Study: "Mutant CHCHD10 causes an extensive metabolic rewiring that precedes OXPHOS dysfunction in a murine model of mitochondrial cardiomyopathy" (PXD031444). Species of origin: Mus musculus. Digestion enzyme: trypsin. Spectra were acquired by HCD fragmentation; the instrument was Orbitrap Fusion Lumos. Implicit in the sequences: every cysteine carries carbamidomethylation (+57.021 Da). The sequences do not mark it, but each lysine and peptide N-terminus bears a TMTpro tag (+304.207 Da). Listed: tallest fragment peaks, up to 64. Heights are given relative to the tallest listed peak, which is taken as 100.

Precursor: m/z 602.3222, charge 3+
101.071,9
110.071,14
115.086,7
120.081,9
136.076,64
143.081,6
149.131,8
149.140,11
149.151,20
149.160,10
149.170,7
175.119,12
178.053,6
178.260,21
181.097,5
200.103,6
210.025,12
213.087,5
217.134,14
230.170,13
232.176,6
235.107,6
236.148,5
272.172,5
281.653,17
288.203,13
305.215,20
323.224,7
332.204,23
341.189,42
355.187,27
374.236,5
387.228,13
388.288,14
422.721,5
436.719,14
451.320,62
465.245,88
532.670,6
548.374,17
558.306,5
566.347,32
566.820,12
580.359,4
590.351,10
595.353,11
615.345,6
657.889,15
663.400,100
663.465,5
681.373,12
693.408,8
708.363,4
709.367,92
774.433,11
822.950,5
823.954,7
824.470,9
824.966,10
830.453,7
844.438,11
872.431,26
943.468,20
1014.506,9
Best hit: CPFYAAQPDK
ID confidence: 0.99
Mods: only the fixed ones | Formula: C70[13C]14H127N15[15N]4O22S | Monoisotopic mass: 1803.9475 Da | Mass error: -1.5 ppm | Cleavages seen: 8 of 9 | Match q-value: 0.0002 | Protein: Heme oxygenase 2 (Hmox2, O70252) | Residues: 264-273 | Observed mass: 1803.945 Da
Ions assigned: 101.071: immonium Q; 115.086: internal AA-CO; 120.081: immonium F; 136.076: immonium Y; 143.081: internal AA; 200.103: internal AQ; 213.087: internal PD; 235.107: internal YA; 305.215: tag ion; 332.204: y3^2; 387.228: y4-H2O^2; 451.320: y1; 465.245: b1; 566.347: y2; 663.400: y3; 681.373: a3; 709.367: b3; 774.433: y4-NH3; 844.438: a4; 872.431: b4; 943.468: b5; 1014.506: b6